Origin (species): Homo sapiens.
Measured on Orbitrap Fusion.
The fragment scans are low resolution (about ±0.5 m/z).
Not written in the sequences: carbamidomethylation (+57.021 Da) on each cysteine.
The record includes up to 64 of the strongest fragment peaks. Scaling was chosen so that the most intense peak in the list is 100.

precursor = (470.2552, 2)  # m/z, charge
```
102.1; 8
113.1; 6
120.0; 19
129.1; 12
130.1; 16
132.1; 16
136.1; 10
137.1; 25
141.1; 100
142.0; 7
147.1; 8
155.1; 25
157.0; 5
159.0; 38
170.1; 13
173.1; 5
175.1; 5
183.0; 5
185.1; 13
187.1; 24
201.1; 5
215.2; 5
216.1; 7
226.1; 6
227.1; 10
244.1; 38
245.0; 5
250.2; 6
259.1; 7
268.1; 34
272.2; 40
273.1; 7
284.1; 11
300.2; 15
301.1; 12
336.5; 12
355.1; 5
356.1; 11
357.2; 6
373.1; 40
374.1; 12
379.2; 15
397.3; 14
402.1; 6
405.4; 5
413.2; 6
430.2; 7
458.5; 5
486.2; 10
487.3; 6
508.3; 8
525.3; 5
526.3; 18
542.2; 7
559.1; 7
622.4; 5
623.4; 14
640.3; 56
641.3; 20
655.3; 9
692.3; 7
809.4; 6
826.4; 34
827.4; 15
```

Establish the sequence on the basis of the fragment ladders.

Charge 2+ and m/z 470.2552 put the neutral mass of the precursor at 938.496 Da.

y ladder (C-terminus first), start = water + proton (19.018):
y? 155.1: +136.1 = an unassigned stretch
y? 268.1: +113.0 = L/I
y? 397.3: +129.2 = E
y? 526.3: +129.0 = E
y? 640.3: +114.0 = N
y? 826.4: +186.1 = W
The gap from the last y ion to the whole peptide (MH+) is 113.1, which corresponds to L/I

From these steps alone: LWNEEL{136.1}. Any L could be I.

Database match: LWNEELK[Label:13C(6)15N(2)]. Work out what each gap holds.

136.1 Da is K[Label:13C(6)15N(2)], whose residues add up to 136.109.
The peptide's calculated mass is 938.495 Da.

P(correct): 0.99
Identified fragments: [(640.3, "y5+"), (272.2, "a2+"), (159.0, "W immonium"), (826.4, "y6+"), (268.1, "y2+"), (155.1, "y1+"), (137.1, "y1-H2O+"), (641.3, "y5+ M+1"), (526.3, "y4+"), (300.2, "b2+"), (379.2, "y3-H2O+"), (827.4, "y6+ M+1"), (397.3, "y3+"), (655.3, "b5-NH3+"), (508.3, "y4-H2O+"), (250.2, "y2-H2O+"), (809.4, "y6-NH3+"), (525.3, "b4-H2O+")]